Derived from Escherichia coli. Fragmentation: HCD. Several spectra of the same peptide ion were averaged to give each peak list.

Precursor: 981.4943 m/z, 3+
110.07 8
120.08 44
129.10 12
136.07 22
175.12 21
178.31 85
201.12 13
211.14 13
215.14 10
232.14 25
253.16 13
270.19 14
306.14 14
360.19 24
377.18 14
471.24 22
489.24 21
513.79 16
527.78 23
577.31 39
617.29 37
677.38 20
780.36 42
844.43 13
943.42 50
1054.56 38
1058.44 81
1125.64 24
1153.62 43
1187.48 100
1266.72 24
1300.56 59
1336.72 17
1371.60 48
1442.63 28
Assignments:
m/z 175.12: y1 +R
m/z 232.14: y2 +G
m/z 360.19: y3 +Q
m/z 489.24: y4 +E
m/z 617.29: y5 +Q
m/z 780.36: y6 +Y
m/z 943.42: y7 +Y
m/z 1058.44: y8 +D
m/z 1187.48: y9 +E
m/z 1300.56: y10 +L
m/z 1371.60: y11 +A
m/z 1442.63: y12 +A
m/z 270.19: b2 +LR
m/z 844.43: b8
m/z 471.24: b9++ +P
m/z 1054.56: b10 +L
m/z 527.78: b10++
m/z 1153.62: b11 +V
m/z 577.31: b11++
m/z 1266.72: b12 +L
m/z 677.38: b13++ +S
m/z 253.16: b2-NH3
m/z 1336.72: b13-NH3
m/z 1125.64: a11
m/z 201.12: internal LS
m/z 211.14: internal PL
m/z 306.14: internal SFA
m/z 377.18: internal SFAA
m/z 120.08: imm. F
m/z 136.07: imm. Y
Top candidate: LRPFGESGPLVLSFAALEDYYQEQGR - confident, 99%
Modified residues: none | Chemical formula: C134H200N34O41